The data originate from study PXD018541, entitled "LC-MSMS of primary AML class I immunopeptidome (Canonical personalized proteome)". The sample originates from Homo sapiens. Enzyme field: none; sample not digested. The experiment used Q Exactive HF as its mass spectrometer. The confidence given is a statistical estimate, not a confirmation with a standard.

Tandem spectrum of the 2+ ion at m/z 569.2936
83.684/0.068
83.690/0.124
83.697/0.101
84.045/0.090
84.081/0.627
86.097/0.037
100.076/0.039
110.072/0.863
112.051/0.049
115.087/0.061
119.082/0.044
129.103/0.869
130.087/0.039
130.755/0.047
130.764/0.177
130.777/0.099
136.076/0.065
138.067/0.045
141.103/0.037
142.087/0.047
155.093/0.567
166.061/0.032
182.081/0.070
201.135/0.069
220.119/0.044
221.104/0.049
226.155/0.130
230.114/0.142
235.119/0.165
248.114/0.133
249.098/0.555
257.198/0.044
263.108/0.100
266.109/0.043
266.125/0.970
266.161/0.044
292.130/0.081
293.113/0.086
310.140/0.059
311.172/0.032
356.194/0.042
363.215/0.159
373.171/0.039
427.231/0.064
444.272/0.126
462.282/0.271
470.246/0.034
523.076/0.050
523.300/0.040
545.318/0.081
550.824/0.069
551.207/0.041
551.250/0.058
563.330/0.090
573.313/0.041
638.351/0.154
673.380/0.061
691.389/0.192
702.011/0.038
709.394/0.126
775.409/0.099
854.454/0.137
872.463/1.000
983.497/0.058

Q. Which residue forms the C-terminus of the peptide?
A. That is tyrosine (Y).

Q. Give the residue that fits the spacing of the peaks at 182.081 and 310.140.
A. Observed difference: 128.059. Matching residue: glutamine (Q). Residue mass: 128.059.

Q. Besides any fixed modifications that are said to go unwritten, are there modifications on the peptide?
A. No modification to report.

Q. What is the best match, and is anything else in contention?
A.
1. HQPHKVTQY | firm, 99%

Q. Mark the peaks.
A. 872.463 y7; 266.125 b2; 110.072 Imm-H; 84.081 Imm-K-NH3; 249.098 b2-NH3; 462.282 internal PHKV; 691.389 internal PHKVTQ; 235.119 internal PH; 363.215 internal PHK; 638.351 y5; 230.114 internal TQ; 854.454 y7-H2O; 248.114 b2-H2O; 709.394 b6-H2O; 775.409 y6; 84.045 Imm-Q-NH3; 563.330 internal PHKVT; 293.113 y2-NH3; 292.130 y2-H2O; 182.081 y1; 136.076 Imm-Y; 310.140 y2; 983.497 y8-NH3; 266.161 internal HK; 470.246 b8-NH3++